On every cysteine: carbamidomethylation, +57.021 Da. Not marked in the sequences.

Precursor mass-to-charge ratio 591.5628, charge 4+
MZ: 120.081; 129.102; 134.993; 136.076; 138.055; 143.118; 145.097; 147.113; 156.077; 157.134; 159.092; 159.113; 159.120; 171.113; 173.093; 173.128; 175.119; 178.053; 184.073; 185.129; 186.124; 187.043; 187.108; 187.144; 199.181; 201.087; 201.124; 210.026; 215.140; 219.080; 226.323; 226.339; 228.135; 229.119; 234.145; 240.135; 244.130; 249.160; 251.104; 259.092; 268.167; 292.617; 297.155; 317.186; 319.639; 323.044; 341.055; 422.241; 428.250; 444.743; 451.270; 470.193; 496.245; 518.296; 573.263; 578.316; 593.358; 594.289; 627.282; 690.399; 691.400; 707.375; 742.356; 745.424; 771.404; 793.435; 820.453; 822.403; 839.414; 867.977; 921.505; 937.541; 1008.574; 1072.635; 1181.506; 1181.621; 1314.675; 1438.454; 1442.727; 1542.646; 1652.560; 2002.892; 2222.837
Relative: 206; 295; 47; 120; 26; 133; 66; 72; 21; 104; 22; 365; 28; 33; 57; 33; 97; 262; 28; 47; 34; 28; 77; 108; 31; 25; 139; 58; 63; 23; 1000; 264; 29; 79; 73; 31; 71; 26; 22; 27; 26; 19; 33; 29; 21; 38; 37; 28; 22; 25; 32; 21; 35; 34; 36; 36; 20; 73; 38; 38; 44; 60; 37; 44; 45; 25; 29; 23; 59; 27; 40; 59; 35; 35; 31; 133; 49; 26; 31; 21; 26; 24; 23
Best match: SVEEGKIDDILDKTIIGDFQK
Confidence: very likely, 90%
Calculated monoisotopic mass: 2362.2268 Da; Precursor error: -2.0 ppm; Matched intensity: 22%; Observed mass: 2362.222 Da
What each peak is:
159.113,a2
129.102,y1-H2O
120.081,imm F
187.108,b2
594.289,y5
147.113,y1
707.375,y6
921.505,y8
1442.727,b13
820.453,y7
422.241,y3

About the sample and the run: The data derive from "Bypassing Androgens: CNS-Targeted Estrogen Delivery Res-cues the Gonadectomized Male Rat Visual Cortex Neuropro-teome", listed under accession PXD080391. Material from Rattus norvegicus was analysed. The sample: strain: Brown Norway; material: visual cortex. Digested with trypsin. Acquisition was done on Orbitrap Exploris 480.